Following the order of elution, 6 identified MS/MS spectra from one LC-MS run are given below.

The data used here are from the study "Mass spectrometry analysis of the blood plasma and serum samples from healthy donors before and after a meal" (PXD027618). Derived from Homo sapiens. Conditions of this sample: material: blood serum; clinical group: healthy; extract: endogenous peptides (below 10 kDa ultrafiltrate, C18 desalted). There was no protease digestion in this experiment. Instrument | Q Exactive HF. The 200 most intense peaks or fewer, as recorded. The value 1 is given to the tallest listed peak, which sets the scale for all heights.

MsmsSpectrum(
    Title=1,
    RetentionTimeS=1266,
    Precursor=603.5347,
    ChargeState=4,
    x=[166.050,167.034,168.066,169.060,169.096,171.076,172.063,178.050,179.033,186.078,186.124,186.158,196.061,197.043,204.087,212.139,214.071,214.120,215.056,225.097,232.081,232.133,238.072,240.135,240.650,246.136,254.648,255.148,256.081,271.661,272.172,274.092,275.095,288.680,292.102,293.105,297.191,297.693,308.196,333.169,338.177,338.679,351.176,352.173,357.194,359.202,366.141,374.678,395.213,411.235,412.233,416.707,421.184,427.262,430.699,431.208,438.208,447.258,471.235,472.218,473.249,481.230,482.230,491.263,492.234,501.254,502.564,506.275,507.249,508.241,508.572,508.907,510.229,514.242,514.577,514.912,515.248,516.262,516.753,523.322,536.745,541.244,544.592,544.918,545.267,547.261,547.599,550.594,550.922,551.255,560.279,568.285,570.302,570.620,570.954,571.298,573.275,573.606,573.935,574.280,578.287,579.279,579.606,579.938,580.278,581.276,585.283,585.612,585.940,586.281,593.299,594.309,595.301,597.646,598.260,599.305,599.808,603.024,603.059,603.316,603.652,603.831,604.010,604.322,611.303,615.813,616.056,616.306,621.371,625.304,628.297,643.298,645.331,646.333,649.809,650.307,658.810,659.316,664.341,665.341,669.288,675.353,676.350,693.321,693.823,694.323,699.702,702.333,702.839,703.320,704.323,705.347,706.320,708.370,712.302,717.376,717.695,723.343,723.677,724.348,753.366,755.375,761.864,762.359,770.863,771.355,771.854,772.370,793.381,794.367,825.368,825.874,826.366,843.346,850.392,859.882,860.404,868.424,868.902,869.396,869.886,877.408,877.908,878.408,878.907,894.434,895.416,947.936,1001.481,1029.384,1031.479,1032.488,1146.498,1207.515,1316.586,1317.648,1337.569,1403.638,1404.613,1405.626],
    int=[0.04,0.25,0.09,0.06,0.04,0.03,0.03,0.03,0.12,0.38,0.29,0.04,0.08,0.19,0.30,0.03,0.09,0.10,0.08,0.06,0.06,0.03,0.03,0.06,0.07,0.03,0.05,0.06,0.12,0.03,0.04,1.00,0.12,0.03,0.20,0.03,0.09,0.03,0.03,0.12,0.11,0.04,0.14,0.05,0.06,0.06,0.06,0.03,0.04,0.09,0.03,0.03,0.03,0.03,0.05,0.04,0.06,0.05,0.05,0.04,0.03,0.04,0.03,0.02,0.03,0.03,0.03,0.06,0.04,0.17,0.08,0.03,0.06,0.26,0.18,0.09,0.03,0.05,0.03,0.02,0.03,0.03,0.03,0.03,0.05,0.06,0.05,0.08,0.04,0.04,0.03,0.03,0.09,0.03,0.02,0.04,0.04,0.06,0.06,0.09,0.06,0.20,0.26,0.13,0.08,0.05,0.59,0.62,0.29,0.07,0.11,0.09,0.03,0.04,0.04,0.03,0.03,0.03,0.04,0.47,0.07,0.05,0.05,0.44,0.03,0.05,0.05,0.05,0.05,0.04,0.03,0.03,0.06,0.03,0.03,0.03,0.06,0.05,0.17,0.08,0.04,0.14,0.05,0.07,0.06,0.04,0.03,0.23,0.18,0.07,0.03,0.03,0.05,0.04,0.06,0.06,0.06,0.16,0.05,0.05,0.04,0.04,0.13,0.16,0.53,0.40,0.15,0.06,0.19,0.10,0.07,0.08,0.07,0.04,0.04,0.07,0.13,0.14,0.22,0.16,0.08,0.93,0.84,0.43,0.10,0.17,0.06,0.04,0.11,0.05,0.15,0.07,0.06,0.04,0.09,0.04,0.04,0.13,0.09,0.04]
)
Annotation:
447.258: y4
578.287: y5
675.353: y6
338.177: y6++
762.359: y7
411.235: b4
254.648: b5++
621.371: b6
570.302: b11++
703.320: b13++
825.368: b15++
550.594: b15+++
868.902: b16++
579.606: b16+++
560.279: y5-H2O
843.346: y15-H2O++
169.060: b2-NH3
491.263: b5-NH3
246.136: b5-NH3++
859.882: b16-H2O++
860.404: b16-NH3++
338.679: y6++ isotope
412.233: b4 isotope
550.922: b15+++ isotope
551.255: b15+++ 2nd isotope
579.938: b16+++ isotope
580.278: b16+++ 2nd isotope
676.350: y6 isotope
825.874: b15++ isotope
826.366: b15++ 2nd isotope
869.396: b16++ isotope
869.886: b16++ 2nd isotope
First choice: GQKPPLSTENSHEDESPMKNVS
Probability correct: 90%
Other candidates: -
Precursor mass error: +1.1 ppm | Share of listed intensity explained: 13% | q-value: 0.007 | Precursor neutral mass: 2410.110 Da

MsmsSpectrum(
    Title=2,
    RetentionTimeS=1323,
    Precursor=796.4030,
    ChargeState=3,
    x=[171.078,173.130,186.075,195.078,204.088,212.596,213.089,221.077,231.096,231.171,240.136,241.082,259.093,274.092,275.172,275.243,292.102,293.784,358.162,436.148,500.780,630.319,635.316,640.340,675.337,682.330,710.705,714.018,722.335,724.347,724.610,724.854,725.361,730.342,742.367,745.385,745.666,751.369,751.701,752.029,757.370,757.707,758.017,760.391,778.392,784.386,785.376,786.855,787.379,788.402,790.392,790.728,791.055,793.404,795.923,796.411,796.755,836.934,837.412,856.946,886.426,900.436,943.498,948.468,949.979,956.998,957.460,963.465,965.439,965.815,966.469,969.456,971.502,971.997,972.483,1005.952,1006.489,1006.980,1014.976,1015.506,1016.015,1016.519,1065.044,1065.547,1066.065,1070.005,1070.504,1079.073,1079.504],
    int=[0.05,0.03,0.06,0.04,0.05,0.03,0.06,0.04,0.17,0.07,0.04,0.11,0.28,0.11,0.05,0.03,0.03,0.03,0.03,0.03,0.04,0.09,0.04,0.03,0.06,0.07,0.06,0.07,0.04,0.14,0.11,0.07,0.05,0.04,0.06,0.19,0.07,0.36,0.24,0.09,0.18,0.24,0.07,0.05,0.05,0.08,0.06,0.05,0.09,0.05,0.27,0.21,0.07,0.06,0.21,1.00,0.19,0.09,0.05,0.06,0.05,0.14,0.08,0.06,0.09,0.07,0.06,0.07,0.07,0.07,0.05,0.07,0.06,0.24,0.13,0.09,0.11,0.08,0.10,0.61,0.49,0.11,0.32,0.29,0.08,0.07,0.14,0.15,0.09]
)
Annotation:
231.171: y2
793.404: y13++
836.934: y14++
943.498: y16++
971.997: y17++
1015.506: y18++
1065.044: y19++
259.093: b2
358.162: b3
1014.976: b18++
963.465: y17-NH3++
241.082: b2-H2O
1005.952: b18-H2O++
1006.489: b18-NH3++
1070.005: b19-H2O++
1070.504: b19-NH3++
231.096: a2
790.392: precursor-H2O+++
796.411: precursor+++
790.728: precursor-H2O+++ isotope
791.055: precursor-H2O+++ 2nd isotope
796.755: precursor+++ isotope
972.483: y17++ isotope
1006.980: b18-NH3++ isotope
1016.015: y18++ isotope
1016.519: y18++ 2nd isotope
1065.547: y19++ isotope
1066.065: y19++ 2nd isotope
First choice: EEVSGNVSPGTRREYHTEKLV
Probability correct: 90%
Other candidates: -
Precursor mass error: -0.2 ppm | Share of listed intensity explained: 53% | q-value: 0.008 | Precursor neutral mass: 2386.187 Da

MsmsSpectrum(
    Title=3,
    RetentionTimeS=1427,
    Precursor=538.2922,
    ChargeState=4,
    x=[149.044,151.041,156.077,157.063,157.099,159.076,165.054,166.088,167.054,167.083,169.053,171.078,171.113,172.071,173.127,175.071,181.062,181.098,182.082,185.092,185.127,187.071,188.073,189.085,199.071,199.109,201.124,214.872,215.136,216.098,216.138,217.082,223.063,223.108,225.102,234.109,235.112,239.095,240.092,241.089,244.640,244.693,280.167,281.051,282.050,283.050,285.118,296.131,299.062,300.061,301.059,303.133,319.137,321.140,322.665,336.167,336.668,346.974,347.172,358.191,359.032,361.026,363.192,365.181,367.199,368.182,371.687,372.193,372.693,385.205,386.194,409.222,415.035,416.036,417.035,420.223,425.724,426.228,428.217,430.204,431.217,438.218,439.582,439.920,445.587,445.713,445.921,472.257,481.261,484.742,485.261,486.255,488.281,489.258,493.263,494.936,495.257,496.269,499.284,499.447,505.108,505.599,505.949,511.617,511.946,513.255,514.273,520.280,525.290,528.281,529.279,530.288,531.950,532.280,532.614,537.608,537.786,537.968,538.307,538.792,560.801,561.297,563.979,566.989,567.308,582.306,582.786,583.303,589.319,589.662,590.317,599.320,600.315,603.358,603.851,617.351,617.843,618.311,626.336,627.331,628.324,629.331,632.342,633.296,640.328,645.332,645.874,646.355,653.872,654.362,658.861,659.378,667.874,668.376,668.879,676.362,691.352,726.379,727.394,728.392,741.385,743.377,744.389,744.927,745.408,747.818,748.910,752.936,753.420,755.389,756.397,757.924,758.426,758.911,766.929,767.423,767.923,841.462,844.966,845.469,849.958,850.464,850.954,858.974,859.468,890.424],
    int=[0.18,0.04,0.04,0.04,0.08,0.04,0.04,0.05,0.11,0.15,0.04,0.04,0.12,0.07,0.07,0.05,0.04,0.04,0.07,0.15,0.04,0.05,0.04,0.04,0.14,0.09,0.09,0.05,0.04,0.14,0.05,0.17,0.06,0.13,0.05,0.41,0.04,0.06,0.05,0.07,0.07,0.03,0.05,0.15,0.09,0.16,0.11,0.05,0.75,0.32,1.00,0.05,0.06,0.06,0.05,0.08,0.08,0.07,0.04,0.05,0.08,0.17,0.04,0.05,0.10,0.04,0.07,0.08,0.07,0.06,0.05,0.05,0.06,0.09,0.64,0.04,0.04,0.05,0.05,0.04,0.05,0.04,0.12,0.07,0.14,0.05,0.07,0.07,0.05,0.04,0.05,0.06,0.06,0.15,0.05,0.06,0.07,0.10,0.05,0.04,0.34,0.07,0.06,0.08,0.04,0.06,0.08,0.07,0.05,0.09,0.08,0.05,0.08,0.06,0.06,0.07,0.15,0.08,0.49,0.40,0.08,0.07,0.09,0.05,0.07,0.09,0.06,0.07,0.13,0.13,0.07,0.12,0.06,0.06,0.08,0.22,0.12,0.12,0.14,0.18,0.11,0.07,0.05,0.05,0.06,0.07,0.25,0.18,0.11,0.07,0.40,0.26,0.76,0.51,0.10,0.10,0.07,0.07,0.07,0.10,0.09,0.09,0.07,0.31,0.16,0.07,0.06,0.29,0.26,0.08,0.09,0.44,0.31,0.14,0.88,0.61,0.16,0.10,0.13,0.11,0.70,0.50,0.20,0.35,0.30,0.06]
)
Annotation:
234.109: y2
321.140: y3
618.311: y6
244.640: b4++
525.290: b10++
560.801: b11++
617.351: b12++
667.874: b13++
445.587: b13+++
766.929: b15++
511.617: b15+++
858.974: b17++
216.098: y2-H2O
217.082: y2-NH3
303.133: y3-H2O
658.861: b13-H2O++
757.924: b15-H2O++
849.958: b17-H2O++
385.205: internal-PSLS
583.303: internal-PPHGPP
235.112: y2 isotope
445.921: b13+++ isotope
511.946: b15+++ isotope
561.297: b11++ isotope
617.843: b12++ isotope
668.376: b13++ isotope
668.879: b13++ 2nd isotope
758.426: b15-H2O++ isotope
767.423: b15++ isotope
767.923: b15++ 2nd isotope
850.464: b17-H2O++ isotope
850.954: b17-H2O++ 2nd isotope
859.468: b17++ isotope
First choice: RPPHGPPRPGALTPTPSLSSQ
Probability correct: 90%
Other candidates: -
Precursor mass error: +0.2 ppm | Share of listed intensity explained: 34% | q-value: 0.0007 | Precursor neutral mass: 2149.140 Da

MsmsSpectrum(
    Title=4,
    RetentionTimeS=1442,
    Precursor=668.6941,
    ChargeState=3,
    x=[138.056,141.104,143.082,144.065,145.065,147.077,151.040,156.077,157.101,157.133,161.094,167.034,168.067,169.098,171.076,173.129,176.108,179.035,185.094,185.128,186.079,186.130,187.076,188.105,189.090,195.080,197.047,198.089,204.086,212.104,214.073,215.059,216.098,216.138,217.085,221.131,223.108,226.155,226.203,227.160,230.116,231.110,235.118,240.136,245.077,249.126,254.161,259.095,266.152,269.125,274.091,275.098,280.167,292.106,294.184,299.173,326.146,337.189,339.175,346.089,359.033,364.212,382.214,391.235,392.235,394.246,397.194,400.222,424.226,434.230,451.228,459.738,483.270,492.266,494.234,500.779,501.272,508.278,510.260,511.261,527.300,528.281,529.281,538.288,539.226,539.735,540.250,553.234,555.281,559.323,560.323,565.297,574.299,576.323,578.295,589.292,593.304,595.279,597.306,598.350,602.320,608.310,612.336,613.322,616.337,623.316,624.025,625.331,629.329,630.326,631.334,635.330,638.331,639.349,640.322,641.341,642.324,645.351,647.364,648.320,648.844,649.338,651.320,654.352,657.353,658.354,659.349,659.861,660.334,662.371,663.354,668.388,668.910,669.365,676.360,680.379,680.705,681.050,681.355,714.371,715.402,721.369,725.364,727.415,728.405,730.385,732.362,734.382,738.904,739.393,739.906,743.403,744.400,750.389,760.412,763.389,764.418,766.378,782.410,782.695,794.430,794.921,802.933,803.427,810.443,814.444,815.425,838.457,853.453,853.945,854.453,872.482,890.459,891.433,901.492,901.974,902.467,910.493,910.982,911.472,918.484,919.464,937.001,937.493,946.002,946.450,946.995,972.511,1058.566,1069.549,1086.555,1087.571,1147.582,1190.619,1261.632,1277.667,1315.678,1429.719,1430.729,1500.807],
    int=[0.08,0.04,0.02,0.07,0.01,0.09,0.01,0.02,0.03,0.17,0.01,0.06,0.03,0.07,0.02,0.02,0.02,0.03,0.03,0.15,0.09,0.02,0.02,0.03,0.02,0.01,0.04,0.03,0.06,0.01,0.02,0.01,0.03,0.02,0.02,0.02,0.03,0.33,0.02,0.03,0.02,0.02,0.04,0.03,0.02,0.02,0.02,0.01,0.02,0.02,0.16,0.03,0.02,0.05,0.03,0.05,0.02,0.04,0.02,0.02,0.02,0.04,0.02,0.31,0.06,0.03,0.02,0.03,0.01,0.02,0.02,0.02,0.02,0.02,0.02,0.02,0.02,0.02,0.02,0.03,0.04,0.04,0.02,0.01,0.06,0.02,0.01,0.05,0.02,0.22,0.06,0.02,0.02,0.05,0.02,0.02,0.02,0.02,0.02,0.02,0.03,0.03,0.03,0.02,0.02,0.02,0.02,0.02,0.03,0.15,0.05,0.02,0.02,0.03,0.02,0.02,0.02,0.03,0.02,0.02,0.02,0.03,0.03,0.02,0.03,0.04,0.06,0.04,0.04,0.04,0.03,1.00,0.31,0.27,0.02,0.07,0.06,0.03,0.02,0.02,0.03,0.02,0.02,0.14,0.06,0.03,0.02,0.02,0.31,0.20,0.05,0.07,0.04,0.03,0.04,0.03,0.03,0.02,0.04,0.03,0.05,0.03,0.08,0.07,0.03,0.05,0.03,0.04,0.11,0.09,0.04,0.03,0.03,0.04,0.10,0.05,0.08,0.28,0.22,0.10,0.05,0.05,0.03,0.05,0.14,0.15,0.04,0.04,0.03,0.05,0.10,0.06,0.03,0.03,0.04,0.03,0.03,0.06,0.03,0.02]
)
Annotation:
294.184: y2
391.235: y3
559.323: y5
280.167: y5++
727.415: y7
364.212: y7++
814.444: y8
901.492: y9
972.511: y10
1069.549: y11
612.336: y13++
738.904: y15++
802.933: y16++
853.453: y17++
910.493: y18++
946.002: y19++
185.128: b2
299.173: b3
400.222: b4
528.281: b5
625.331: b6
838.457: b8
1190.619: b12
1277.667: b13
639.349: b13++
613.322: y6-NH3
681.355: y14-H2O++
730.385: y15-NH3++
794.430: y16-NH3++
901.974: y18-NH3++
937.001: y19-H2O++
937.493: y19-NH3++
382.214: b4-H2O
510.260: b5-H2O
511.261: b5-NH3
608.310: b6-NH3
764.418: b7-NH3
918.484: b9-NH3
459.738: b9-NH3++
508.278: b10-NH3++
1086.555: b11-NH3
630.326: b13-H2O++
714.371: b15-H2O++
763.389: b16-NH3++
910.982: b19-H2O++
911.472: b19-NH3++
157.133: a2
141.104: internal-PA-CO
157.101: internal-SP-CO
169.098: internal-PA
185.094: internal-SP
188.105: internal-NT-CO
198.089: internal-NT-H2O
212.104: internal-TQ-H2O
216.098: internal-NT
226.155: internal-PK
230.116: internal-TQ
240.136: internal-APA
254.161: internal-PR
266.152: internal-PPA
337.189: internal-PAPA
394.246: internal-PAPK
483.270: internal-TQPR
576.323: internal-PRGPPA
186.130: b2 isotope
227.160: internal-PK isotope
392.235: y3 isotope
529.281: b5 isotope
560.323: y5 isotope
794.921: y16-NH3++ isotope
803.427: y16++ isotope
853.945: y17++ isotope
854.453: y17++ 2nd isotope
902.467: y18-NH3++ isotope
1087.571: b11-NH3 isotope
First choice: LANTQPRGPPASSPAPAPKF
Probability correct: 99%
Other candidates: -
Precursor mass error: +0.8 ppm | Share of listed intensity explained: 47% | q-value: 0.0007 | Precursor neutral mass: 2003.060 Da

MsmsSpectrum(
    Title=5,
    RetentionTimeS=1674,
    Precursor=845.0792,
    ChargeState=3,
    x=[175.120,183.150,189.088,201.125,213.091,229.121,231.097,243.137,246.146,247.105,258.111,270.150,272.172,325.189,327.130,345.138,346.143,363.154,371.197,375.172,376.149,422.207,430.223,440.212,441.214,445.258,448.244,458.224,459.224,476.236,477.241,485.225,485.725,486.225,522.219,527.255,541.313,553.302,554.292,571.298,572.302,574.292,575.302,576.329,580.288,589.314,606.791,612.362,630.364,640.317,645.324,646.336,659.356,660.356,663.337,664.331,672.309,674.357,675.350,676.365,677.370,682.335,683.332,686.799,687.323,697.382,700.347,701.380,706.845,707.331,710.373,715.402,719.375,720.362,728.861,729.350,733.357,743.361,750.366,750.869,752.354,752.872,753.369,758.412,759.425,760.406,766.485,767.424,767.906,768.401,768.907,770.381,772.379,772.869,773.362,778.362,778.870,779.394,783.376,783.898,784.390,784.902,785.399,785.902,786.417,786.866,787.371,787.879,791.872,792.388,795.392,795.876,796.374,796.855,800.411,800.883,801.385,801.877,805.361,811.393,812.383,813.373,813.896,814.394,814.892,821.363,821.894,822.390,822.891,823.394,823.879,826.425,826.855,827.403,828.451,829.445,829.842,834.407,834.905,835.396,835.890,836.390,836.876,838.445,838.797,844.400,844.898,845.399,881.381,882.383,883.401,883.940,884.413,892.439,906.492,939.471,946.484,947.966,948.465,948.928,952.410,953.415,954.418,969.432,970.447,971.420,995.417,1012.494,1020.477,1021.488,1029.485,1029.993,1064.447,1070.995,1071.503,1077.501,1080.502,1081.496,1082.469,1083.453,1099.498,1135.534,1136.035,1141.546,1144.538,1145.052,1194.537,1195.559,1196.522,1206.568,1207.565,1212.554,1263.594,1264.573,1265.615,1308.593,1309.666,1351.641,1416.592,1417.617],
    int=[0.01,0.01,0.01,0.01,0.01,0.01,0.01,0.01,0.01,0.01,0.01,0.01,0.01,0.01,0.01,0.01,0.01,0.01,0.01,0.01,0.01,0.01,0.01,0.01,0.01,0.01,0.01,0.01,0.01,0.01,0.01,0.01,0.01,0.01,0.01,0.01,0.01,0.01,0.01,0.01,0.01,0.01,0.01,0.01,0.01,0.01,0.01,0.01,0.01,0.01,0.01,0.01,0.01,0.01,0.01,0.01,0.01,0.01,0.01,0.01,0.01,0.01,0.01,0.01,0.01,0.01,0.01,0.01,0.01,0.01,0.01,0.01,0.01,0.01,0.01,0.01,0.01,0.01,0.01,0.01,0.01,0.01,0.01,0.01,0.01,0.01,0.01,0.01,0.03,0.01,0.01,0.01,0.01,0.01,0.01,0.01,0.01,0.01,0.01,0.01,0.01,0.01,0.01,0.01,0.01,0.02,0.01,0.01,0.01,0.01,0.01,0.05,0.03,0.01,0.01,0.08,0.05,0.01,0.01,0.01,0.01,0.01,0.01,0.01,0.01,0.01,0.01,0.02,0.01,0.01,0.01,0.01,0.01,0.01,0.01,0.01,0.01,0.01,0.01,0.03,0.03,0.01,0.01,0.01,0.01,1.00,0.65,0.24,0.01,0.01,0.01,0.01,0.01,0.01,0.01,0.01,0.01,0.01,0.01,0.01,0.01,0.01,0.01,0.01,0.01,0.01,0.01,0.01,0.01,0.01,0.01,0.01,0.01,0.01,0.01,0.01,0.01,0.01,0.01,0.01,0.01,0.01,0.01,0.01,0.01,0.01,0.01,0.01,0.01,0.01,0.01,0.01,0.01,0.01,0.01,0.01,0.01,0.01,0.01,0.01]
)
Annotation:
246.146: y2
375.172: y3
476.236: y4
541.313: b5
770.381: b7
884.413: b8
1012.494: b9
1141.546: b10
571.298: b10++
676.365: b12++
733.357: b13++
834.407: b15++
883.940: b16++
947.966: b17++
1029.485: b18++
1144.538: b20++
229.121: y2-NH3
458.224: y4-H2O
752.354: b7-H2O
767.906: b14-H2O++
939.471: b17-NH3++
1020.477: b18-H2O++
1070.995: b19-H2O++
1135.534: b20-H2O++
459.224: y4-H2O isotope
477.241: y4 isotope
753.369: b7-H2O isotope
768.401: b14-H2O++ isotope
768.907: b14-H2O++ 2nd isotope
834.905: b15++ isotope
948.465: b17++ isotope
1029.993: b18++ isotope
1071.503: b19-H2O++ isotope
1136.035: b20-H2O++ isotope
1145.052: b20++ isotope
First choice: AMKPINDNKEPLNSDVQYTEVQ
Probability correct: 90%
Other candidates: -
Precursor mass error: -0.3 ppm | Share of listed intensity explained: 6% | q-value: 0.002 | Precursor neutral mass: 2532.216 Da

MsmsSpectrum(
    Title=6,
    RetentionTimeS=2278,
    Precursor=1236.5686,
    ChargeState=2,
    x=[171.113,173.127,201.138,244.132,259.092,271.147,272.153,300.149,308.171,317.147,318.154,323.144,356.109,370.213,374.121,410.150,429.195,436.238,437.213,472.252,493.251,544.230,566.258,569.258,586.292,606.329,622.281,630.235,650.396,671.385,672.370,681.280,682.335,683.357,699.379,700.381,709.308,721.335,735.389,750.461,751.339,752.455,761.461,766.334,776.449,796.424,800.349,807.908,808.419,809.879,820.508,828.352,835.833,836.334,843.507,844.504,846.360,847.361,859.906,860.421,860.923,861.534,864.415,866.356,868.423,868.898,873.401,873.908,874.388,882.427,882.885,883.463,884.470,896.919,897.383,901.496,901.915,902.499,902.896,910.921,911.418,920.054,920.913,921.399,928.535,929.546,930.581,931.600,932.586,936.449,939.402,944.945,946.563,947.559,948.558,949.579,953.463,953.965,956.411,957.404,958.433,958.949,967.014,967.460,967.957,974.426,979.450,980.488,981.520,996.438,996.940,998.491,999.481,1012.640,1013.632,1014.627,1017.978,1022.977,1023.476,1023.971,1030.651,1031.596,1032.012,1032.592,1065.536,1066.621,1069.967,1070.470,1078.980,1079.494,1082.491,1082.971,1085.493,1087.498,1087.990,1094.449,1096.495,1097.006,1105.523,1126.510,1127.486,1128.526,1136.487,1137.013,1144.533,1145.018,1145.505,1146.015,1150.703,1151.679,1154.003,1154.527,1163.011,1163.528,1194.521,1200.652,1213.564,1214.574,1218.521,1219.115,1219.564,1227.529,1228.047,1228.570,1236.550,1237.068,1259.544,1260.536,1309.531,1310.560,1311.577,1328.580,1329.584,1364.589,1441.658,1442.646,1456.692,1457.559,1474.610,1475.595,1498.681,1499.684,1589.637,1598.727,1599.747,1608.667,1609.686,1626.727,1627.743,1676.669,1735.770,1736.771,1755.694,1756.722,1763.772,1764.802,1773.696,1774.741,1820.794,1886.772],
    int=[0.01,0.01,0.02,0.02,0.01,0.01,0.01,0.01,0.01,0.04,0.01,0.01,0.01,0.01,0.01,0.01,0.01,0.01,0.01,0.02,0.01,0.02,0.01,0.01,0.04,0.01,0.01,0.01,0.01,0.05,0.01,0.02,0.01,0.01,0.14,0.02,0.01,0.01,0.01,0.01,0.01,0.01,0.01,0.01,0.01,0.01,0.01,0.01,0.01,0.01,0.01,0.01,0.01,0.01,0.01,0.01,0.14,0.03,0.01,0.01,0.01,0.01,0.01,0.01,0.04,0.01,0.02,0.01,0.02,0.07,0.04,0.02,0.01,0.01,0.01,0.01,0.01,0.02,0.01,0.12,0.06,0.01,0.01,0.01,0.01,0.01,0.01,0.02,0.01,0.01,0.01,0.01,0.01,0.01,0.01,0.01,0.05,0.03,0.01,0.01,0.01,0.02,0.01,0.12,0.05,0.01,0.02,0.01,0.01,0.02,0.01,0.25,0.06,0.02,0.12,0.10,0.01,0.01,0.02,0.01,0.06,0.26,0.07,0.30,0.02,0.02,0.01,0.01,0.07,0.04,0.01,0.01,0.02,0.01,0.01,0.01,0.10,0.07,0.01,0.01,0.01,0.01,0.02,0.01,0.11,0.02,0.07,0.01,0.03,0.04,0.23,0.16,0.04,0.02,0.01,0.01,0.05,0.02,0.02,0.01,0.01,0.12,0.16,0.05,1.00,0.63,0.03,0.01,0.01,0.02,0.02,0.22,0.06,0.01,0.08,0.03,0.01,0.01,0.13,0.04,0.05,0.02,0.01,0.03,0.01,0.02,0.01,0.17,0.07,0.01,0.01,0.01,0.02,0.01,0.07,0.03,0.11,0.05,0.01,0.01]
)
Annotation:
410.150: y3
709.308: y6
846.360: y7
974.426: y8
1144.533: y10
1259.544: y11
1474.610: y13
1589.637: y14
1676.669: y15
1773.696: y16
1886.772: y17
1078.980: y19++
1136.487: y20++
472.252: b4
586.292: b5
699.379: b6
796.424: b7
883.463: b8
998.491: b9
1085.493: b10
1213.564: b11
1328.580: b12
1441.658: b13
721.335: b13++
1498.681: b14
1626.727: b15
1763.772: b16
882.427: b16++
1820.794: b17
910.921: b17++
967.460: b18++
1032.012: b19++
1096.495: b20++
1154.003: b21++
828.352: y7-H2O
956.411: y8-H2O
957.404: y8-NH3
1126.510: y10-H2O
1127.486: y10-NH3
1457.559: y13-NH3
1755.694: y16-H2O
1756.722: y16-NH3
1069.967: y19-H2O++
569.258: b5-NH3
682.335: b6-NH3
980.488: b9-H2O
1310.560: b12-H2O
873.401: b16-H2O++
901.915: b17-H2O++
958.433: b18-H2O++
958.949: b18-NH3++
1022.977: b19-H2O++
1023.476: b19-NH3++
1087.498: b20-H2O++
1087.990: b20-NH3++
1145.018: b21-H2O++
1145.505: b21-NH3++
173.127: a2
1227.529: precursor-H2O++
1228.047: precursor-NH3++
1236.550: precursor++
171.113: internal-LG
259.092: internal-EE
271.147: internal-RN
300.149: internal-GLE
308.171: internal-HGL
323.144: internal-GQH
429.195: internal-GLEE
437.213: internal-HGLE
630.235: internal-PSDSQD
700.381: b6 isotope
847.361: y7 isotope
873.908: b16-H2O++ isotope
884.470: b8 isotope
911.418: b17++ isotope
967.957: b18++ isotope
999.481: b9 isotope
1023.971: b19-NH3++ isotope
1070.470: y19-H2O++ isotope
1079.494: y19++ isotope
1097.006: b20++ isotope
1146.015: b21-NH3++ isotope
1214.574: b11 isotope
1237.068: precursor++ isotope
1260.536: y11 isotope
1311.577: b12-H2O isotope
1329.584: b12 isotope
1442.646: b13 isotope
1475.595: y13 isotope
1499.684: b14 isotope
1627.743: b15 isotope
1764.802: b16 isotope
First choice: SLDRNLPSDSQDLGQHGLEEDF
Probability correct: 99%
Other candidates: -
Precursor mass error: +1.0 ppm | Share of listed intensity explained: 69% | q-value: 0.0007 | Precursor neutral mass: 2471.123 Da